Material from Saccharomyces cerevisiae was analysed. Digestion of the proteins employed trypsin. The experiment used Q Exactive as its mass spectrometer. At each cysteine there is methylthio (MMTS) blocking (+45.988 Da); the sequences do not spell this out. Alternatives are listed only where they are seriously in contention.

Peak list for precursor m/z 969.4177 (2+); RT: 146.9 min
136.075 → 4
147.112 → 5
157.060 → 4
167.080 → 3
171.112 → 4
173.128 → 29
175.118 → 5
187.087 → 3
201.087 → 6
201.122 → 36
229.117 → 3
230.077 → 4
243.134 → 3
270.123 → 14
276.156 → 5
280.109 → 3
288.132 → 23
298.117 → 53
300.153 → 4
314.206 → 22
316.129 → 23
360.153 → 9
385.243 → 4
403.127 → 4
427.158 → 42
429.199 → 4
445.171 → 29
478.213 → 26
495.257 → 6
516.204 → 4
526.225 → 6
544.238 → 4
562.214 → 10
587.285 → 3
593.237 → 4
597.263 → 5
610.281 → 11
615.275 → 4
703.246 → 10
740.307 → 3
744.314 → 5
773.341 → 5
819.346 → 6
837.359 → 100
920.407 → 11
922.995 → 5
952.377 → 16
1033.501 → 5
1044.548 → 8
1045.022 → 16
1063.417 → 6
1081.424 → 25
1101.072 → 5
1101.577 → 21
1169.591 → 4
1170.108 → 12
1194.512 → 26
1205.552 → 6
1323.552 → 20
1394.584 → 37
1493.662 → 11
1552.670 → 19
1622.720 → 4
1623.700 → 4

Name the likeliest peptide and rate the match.
- EWEVAEIEDPFDSDEK - 99%

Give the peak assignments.
147.112 = y(1); 171.112 = int(VA); 201.087 = int(AE); 201.122 = int(EV-28); 229.117 = int(EV); 243.134 = int(EI); 276.156 = y(2); 288.132 = a(2); 298.117 = b(2)-18; 300.153 = int(EVA); 316.129 = b(2); 360.153 = int(DPF); 427.158 = b(3)-18; 429.199 = int(EVAE); 445.171 = b(3); 478.213 = y(4); 526.225 = b(4)-18; 544.238 = b(4); 562.214 = int(PFDSD); 587.285 = a(5); 593.237 = y(5); 597.263 = b(5)-18; 615.275 = b(5); 740.307 = y(6); 744.314 = b(6); 819.346 = y(7)-18; 837.359 = y(7); 952.377 = y(8); 1063.417 = y(9)-18; 1081.424 = y(9); 1194.512 = y(10); 1323.552 = y(11); 1394.584 = y(12); 1493.662 = y(13); 1622.720 = y(14)

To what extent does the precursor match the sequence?
Calc. m/z 969.4180, error -0.3 ppm.

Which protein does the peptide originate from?
Tricalbin-3 (TCB3, Q03640), residues 975 to 990.

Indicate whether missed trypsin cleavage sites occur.
No site was missed.

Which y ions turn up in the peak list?
y1, y2, y4, y5, y6, y7, y8, y9, y10, y11, y12, y13 and y14.